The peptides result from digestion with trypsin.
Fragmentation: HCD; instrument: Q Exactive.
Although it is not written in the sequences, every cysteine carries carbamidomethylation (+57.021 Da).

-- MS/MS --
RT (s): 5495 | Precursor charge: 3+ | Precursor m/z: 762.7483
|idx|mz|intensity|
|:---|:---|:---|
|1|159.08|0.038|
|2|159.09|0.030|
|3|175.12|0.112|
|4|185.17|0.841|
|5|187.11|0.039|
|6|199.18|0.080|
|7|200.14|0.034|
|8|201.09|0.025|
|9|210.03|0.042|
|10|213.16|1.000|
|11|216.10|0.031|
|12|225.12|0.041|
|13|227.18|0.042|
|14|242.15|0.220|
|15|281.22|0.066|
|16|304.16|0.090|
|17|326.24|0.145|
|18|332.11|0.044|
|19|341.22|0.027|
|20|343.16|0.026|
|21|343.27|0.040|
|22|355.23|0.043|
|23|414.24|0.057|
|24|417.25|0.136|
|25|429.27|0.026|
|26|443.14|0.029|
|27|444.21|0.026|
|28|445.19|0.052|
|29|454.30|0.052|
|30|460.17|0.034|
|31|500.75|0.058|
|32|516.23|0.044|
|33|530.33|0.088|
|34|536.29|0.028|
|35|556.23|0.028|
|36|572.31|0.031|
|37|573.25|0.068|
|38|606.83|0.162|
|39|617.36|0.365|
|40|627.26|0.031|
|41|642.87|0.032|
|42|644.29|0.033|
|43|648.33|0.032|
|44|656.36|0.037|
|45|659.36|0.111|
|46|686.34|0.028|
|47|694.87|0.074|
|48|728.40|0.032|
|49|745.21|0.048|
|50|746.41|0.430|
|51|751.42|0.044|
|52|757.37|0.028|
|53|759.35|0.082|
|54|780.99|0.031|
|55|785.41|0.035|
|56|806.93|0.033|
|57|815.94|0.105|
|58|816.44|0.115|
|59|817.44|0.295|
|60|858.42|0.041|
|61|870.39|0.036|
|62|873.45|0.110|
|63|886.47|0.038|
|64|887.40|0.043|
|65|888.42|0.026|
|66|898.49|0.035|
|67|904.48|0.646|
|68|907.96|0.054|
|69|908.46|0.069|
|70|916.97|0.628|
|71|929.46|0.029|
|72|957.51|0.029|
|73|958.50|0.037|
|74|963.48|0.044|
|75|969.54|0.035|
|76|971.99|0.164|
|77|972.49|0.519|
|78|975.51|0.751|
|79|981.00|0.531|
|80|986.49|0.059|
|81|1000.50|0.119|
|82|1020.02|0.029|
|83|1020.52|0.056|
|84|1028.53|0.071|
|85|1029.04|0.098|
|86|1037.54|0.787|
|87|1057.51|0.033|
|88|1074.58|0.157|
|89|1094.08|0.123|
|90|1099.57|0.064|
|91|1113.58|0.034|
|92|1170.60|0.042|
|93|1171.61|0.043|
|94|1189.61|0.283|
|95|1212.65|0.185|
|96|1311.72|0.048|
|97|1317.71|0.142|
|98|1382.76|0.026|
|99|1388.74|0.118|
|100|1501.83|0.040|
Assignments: y1 175.12, y2 304.16, y3 417.25, y4 530.33, y5 617.36, y6 746.41, y7 817.44, y8 904.48, y9 975.51, y10 1074.58, y11 1189.61, y12 1317.71, y12^2+ 659.36, y13 1388.74, y13^2+ 694.87, y14 1501.83, y14^2+ 751.42, y15^2+ 815.94, y16^2+ 873.45, y17^2+ 916.97, y18^2+ 981.00, y19^2+ 1037.54, y20^2+ 1094.08, b2 213.16, b3 326.24, b4 454.30, b6 656.36, b7 785.41, b8 898.49, b11 1212.65, b11^2+ 606.83, b12 1311.72, b13 1382.76, y6-H2O 728.40, y8-H2O 886.47, y9-H2O 957.51, y11-H2O 1171.61, y15-H2O^2+ 806.93, y17-H2O^2+ 907.96, y17-NH3^2+ 908.46, y18-H2O^2+ 971.99, y18-NH3^2+ 972.49, y19-H2O^2+ 1028.53, a2 185.17, int AS 159.08, int LI-CO 199.18, int AK 200.14, int AE 201.09, int QS 216.10, int LI 227.18, int IQ 242.15, int SDE 332.11, int LIQ 355.23, int AKDV 414.24, int IQSD 444.21, int SDEL 445.19, int QSDE 460.17, y15^2+ 13C 816.44, y19-H2O^2+ 13C 1029.04
Call: VLIQSDELAKDVASAESLLER (99%)
Calculated mass: 2285.2115 Da | Matched intensity: 86% | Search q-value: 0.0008 | Residues whose order the peaks leave open: none